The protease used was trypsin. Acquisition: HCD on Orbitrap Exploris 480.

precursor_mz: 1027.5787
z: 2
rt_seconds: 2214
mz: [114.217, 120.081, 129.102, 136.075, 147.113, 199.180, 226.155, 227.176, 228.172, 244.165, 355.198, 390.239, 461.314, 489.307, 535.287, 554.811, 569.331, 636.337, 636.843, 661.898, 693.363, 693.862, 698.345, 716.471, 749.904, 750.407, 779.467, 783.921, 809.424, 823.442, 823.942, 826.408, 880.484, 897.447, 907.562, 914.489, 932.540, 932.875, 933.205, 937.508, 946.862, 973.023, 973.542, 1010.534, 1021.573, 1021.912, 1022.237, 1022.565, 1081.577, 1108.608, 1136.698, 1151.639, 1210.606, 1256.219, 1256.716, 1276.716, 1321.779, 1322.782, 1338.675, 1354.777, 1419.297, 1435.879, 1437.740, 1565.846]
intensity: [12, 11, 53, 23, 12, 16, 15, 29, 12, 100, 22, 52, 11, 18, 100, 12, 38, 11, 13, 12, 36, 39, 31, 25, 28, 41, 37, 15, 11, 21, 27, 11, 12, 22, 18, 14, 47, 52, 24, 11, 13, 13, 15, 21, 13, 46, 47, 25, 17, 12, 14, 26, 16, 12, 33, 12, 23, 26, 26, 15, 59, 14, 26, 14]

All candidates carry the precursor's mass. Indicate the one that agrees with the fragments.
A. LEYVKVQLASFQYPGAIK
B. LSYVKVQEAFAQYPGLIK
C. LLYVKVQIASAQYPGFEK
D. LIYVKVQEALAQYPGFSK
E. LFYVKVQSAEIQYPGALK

Best fit: D
Per candidate, the matched b and y ions number 3 for A, 1 for B, 10 for C, 16 for D and 1 for E.

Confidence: 90%
Peaks accounted for: y(1) (147.113), y(5) (535.287), y(6) (698.345), y(7) (826.408), y(8) (897.447), y(9) (1010.534), y(10) (1081.577), y(11) (1210.606), y(12) (1338.675), y(13) (1437.740), y(14) (1565.846), y(16)^2 (914.489), b(2) (227.176), b(3) (390.239), b(4) (489.307), b(6) (716.471), y(1)-H2O (129.102), y(15)-H2O^2 (823.942), a(2) (199.180), a(4) (461.314), F immonium (120.081), Y immonium (136.075)
Likely co-fragmented peptide: LGDKRPAAEAVYNLFINATKKPLPVEPK, charge 3, m/z 1027.25; its peaks: y(2) (244.165), y(5) (569.331), y(7) (779.467), y(8) (907.562), b(11) (1108.608), y(10) (1136.698), y(12) (1321.779)